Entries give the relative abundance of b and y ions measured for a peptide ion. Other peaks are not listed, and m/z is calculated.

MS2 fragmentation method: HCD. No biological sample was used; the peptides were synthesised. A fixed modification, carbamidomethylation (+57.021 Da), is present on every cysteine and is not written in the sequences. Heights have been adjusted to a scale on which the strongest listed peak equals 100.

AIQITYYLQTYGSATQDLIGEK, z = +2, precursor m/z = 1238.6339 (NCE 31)
147.113, 10.5 = y1;
185.128, 42.9 = b2;
313.187, 66.6 = b3;
333.177, 71.1 = y3;
426.271, 20.8 = b4;
446.261, 19.8 = y4;
853.445, 14.2 = b7;
903.478, 18.5 = y8;
974.515, 15.0 = y9;
1118.569, 100.0 = y11;
1281.632, 48.1 = y12;
1382.680, 54.0 = y13;
1510.738, 27.1 = y14;
1623.822, 43.5 = y15

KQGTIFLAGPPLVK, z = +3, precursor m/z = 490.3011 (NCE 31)
147.113, 8.0 = y1;
246.181, 4.8 = y2;
257.161, 1.2 = b2;
277.189, 16.3 = y5^2;
305.700, 3.7 = y6^2;
338.195, 2.6 = b6^2;
341.218, 2.6 = y7^2;
394.737, 2.5 = b7^2;
415.230, 3.9 = b4;
456.318, 19.6 = y4;
528.314, 48.6 = b5;
553.371, 50.0 = y5;
610.392, 79.3 = y6;
612.361, 2.5 = b12^2;
675.382, 88.0 = b6;
681.429, 100.0 = y7;
788.466, 26.7 = b7;
794.513, 21.3 = y8;
859.504, 0.9 = b8;
916.525, 1.2 = b9

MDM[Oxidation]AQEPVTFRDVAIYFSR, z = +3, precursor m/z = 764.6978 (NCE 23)
247.075, 7.5 = b2;
394.110, 23.5 = b3;
409.219, 1.4 = y3;
465.147, 13.0 = b4;
563.804, 3.9 = y9^2;
572.283, 3.5 = y4;
593.206, 12.9 = b5;
637.338, 6.5 = y10^2;
685.367, 3.1 = y5;
687.862, 14.2 = y11^2;
719.310, 1.9 = b12^2;
722.248, 15.6 = b6;
756.404, 17.9 = y6;
768.845, 3.3 = b13^2;
785.922, 100.0 = y13^2;
804.363, 1.8 = b14^2;
850.444, 65.5 = y14^2;
855.472, 3.2 = y7;
860.905, 2.2 = b15^2;
914.473, 61.5 = y15^2;
918.370, 1.5 = b8;
949.992, 60.9 = y16^2;
970.499, 1.4 = y8;
1019.417, 1.5 = b9;
1023.509, 15.4 = y17^2;
1081.023, 14.7 = y18^2

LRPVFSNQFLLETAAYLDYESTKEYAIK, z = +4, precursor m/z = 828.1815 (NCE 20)
147.113, 6.7 = y1;
270.192, 8.0 = b2;
471.761, 28.5 = b8^2;
545.296, 58.5 = b9^2;
601.838, 66.8 = b10^2;
658.380, 32.8 = b11^2;
703.353, 6.5 = y18^3;
722.901, 18.8 = b12^2;
730.369, 15.2 = y12^2;
773.425, 23.1 = b13^2;
790.070, 7.6 = y20^3;
808.943, 7.9 = b14^2;
811.901, 21.8 = y13^2;
847.420, 67.6 = y14^2;
882.938, 46.0 = y15^2;
925.994, 9.4 = b16^2;
933.462, 69.6 = y16^2;
939.476, 6.8 = b24^3;
942.516, 36.5 = b8;
982.536, 9.7 = b17^2;
997.983, 87.0 = y17^2;
1054.525, 100.0 = y18^2;
1089.584, 20.4 = b9;
1111.067, 51.0 = y19^2;
1121.581, 12.9 = b19^2;
1184.602, 20.1 = y20^2;
1186.102, 19.6 = b20^2;
1202.668, 14.0 = b10

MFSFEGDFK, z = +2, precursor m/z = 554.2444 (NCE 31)
147.113, 6.3 = y1;
279.116, 17.6 = b2;
294.181, 31.9 = y2;
366.148, 4.8 = b3;
409.208, 3.2 = y3;
466.230, 16.5 = y4;
595.272, 16.7 = y5;
742.341, 17.6 = y6;
829.373, 100.0 = y7;
976.441, 35.9 = y8

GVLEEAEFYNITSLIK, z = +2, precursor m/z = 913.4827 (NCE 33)
147.113, 72.2 = y1;
157.097, 32.3 = b2;
270.181, 92.9 = b3;
460.313, 68.9 = y4;
561.361, 61.2 = y5;
788.488, 46.3 = y7;
951.551, 100.0 = y8;
1098.619, 76.3 = y9;
1227.662, 60.1 = y10;
1298.699, 81.9 = y11;
1427.742, 58.9 = y12

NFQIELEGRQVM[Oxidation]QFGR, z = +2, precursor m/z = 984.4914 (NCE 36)
175.119, 45.0 = y1;
232.140, 13.2 = y2;
262.119, 35.6 = b2;
379.209, 10.8 = y3;
390.177, 100.0 = b3;
503.261, 29.9 = b4;
507.267, 12.1 = y4;
547.780, 8.6 = y9^2;
874.430, 10.8 = b7;
1087.553, 9.6 = b9

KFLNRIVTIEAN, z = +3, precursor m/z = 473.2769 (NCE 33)
133.061, 100.0 = y1;
204.098, 8.7 = y2;
276.171, 1.2 = b2;
330.203, 0.6 = b5^2;
386.745, 1.8 = b6^2;
436.279, 4.8 = b7^2;
458.267, 2.9 = y8^2;
486.803, 19.4 = b8^2;
543.345, 10.4 = b9^2;
607.866, 9.7 = b10^2;
643.385, 1.9 = b11^2;
659.399, 1.7 = b5;
772.483, 1.2 = b6;
871.551, 2.7 = b7;
972.599, 3.6 = b8;
1085.683, 1.4 = b9;
1214.726, 1.0 = b10

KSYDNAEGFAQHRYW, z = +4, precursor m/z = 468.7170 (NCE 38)
205.097, 100.0 = y1;
216.134, 14.1 = b2;
331.164, 19.4 = y4^2;
368.160, 11.9 = y2;
379.198, 10.8 = b3;
430.712, 20.5 = y6^2;
494.225, 27.5 = b4;
504.246, 6.8 = y7^2;
524.262, 30.2 = y3;
532.757, 23.1 = y8^2;
608.267, 15.8 = b5;
661.320, 57.4 = y4;
679.305, 9.4 = b6;
789.379, 22.7 = y5;
860.416, 29.7 = y6

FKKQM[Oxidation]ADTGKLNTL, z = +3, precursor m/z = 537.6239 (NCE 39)
132.102, 81.7 = y1;
233.150, 100.0 = y2;
276.171, 64.1 = b2;
294.689, 8.7 = y5^2;
347.193, 12.7 = y3;
375.702, 7.7 = b6^2;
404.266, 12.8 = b3;
433.215, 25.8 = b7^2;
460.277, 3.3 = y4;
483.739, 5.7 = b8^2;
512.250, 11.1 = b9^2;
532.324, 30.7 = b4;
576.298, 27.5 = b10^2;
588.372, 15.1 = y5;
632.840, 19.9 = b11^2;
645.393, 35.8 = y6;
668.350, 10.8 = y12^2;
679.360, 5.1 = b5;
689.861, 4.8 = b12^2;
732.398, 10.7 = y13^2;
746.441, 28.7 = y7;
750.397, 8.9 = b6;
861.468, 14.9 = y8;
865.424, 11.1 = b7;
932.505, 7.8 = y9;
1023.493, 11.3 = b9;
1151.588, 4.4 = b10

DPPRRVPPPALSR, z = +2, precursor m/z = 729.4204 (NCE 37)
175.119, 12.3 = y1;
213.087, 0.5 = b2;
262.151, 1.0 = y2;
496.804, 1.1 = y9^2;
574.854, 2.9 = y10^2;
623.381, 1.4 = y11^2;
640.378, 1.2 = y6;
671.907, 100.0 = y12^2;
721.410, 2.1 = b6;
737.430, 5.5 = y7;
836.499, 3.8 = y8;
992.600, 1.4 = y9

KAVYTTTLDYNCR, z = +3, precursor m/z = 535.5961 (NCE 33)
175.119, 17.0 = y1;
200.139, 2.6 = b2;
225.100, 0.6 = y3^2;
299.208, 10.2 = b3;
306.632, 6.4 = y4^2;
335.150, 11.5 = y2;
364.145, 1.5 = y5^2;
420.687, 3.1 = y6^2;
449.193, 44.8 = y3;
462.271, 14.2 = b4;
563.319, 10.9 = b5;
612.256, 68.4 = y4;
664.366, 9.7 = b6;
727.283, 100.0 = y5;
765.414, 18.3 = b7;
840.367, 22.2 = y6;
878.498, 1.3 = b8;
941.415, 6.6 = y7;
993.525, 4.1 = b9;
1042.462, 0.7 = y8

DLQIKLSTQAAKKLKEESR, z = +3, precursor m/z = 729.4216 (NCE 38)
175.119, 41.0 = y1;
229.118, 91.2 = b2;
262.151, 85.3 = y2;
357.177, 100.0 = b3;
381.211, 4.8 = y6^2;
391.194, 27.4 = y3;
445.259, 15.6 = y7^2;
470.261, 15.8 = b4;
509.306, 15.0 = y8^2;
520.236, 33.8 = y4;
544.825, 10.4 = y9^2;
580.343, 14.4 = y10^2;
644.373, 6.7 = y11^2;
648.331, 67.6 = y5;
694.896, 19.2 = y12^2;
711.440, 11.6 = b6;
738.412, 63.1 = y13^2;
761.415, 95.4 = y6;
794.954, 64.6 = y14^2;
859.002, 69.6 = y15^2;
889.510, 86.3 = y7;
915.544, 27.7 = y16^2;
979.573, 4.4 = y17^2;
1017.605, 38.9 = y8;
1088.642, 27.7 = y9;
1159.679, 21.7 = y10;
1287.738, 10.2 = y11;
1475.818, 6.5 = y13